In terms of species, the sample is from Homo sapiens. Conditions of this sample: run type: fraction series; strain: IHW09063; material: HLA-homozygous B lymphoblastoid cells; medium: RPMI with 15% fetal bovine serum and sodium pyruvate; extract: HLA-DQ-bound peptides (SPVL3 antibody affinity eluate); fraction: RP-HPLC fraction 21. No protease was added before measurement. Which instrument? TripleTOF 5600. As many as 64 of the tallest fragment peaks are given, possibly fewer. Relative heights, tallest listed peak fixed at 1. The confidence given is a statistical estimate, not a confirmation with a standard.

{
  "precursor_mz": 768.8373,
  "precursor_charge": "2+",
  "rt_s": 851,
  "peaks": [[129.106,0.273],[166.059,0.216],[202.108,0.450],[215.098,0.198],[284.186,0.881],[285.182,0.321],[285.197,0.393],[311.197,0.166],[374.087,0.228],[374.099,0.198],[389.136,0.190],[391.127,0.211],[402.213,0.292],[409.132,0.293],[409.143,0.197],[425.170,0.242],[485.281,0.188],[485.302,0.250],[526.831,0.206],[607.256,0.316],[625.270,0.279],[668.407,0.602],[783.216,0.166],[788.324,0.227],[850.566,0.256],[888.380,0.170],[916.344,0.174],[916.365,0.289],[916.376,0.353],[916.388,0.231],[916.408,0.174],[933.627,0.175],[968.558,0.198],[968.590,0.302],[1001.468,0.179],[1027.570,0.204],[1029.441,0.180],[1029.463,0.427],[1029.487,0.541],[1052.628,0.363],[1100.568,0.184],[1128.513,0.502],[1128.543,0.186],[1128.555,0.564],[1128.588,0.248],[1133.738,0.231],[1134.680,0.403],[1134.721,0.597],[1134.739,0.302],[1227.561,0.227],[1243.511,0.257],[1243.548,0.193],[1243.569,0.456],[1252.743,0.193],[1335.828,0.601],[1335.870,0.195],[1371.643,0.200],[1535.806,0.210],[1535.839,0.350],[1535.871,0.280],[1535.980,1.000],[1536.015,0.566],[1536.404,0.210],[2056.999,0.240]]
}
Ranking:
- DEAATHYGAIVDQM[Oxidation] (99%)
Modifications: oxidation on M14
Elemental formula: C64H97N17O25S
Calculated mass: 1535.6562 Da
Mass error: +2.5 ppm
Matched intensity: 17%
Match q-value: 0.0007
From protein: Lysosomal alpha-mannosidase (MAN2B1, O00754)
Location: 159-172
Taxon: Homo sapiens
Peak labels: 1243.569 b_12 | 1029.463 b_10 | 916.376 b_9 | 607.256 b_6-18 | 625.270 b_6 | 788.324 b_7 | 166.059 y_1 | 391.127 y_3-18 | 1371.643 b_13 | 409.143 y_3 | 1128.543 b_11 | 1001.468 a_10